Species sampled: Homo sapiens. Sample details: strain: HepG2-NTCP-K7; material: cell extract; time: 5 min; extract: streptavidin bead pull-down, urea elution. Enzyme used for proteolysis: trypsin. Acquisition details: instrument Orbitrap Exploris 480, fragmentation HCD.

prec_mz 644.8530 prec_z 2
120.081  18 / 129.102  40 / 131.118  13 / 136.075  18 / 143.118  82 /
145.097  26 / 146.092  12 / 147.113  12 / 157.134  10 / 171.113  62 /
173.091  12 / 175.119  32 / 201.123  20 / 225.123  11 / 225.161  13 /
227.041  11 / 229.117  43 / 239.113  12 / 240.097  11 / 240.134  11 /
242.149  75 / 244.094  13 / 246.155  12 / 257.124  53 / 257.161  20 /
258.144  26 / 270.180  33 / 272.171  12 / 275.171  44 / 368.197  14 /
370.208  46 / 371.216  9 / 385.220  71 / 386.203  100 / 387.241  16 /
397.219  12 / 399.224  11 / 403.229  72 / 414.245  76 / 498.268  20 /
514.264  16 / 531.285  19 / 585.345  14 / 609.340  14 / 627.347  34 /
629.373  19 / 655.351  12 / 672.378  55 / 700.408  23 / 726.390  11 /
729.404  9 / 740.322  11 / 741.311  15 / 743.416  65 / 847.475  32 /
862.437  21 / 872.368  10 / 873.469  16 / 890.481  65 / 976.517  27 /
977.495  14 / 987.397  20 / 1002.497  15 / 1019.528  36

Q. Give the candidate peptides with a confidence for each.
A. GIVEFASK(+43.01)PAAR 90%

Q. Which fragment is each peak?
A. 175.119 -> y1 +R, 246.155 -> y2 +A, 414.245 -> y4 +PA, 585.345 -> y5 +K(+43.01), 672.378 -> y6 +S, 743.416 -> y7 +A, 890.481 -> y8 +F, 1019.528 -> y9 +E, 171.113 -> b2 +GI, 270.180 -> b3 +V, 399.224 -> b4 +E, 397.219 -> y4-NH3, 655.351 -> y6-NH3, 726.390 -> y7-NH3, 1002.497 -> y9-NH3, 143.118 -> a2, 240.134 -> internal PAA, 120.081 -> Imm-F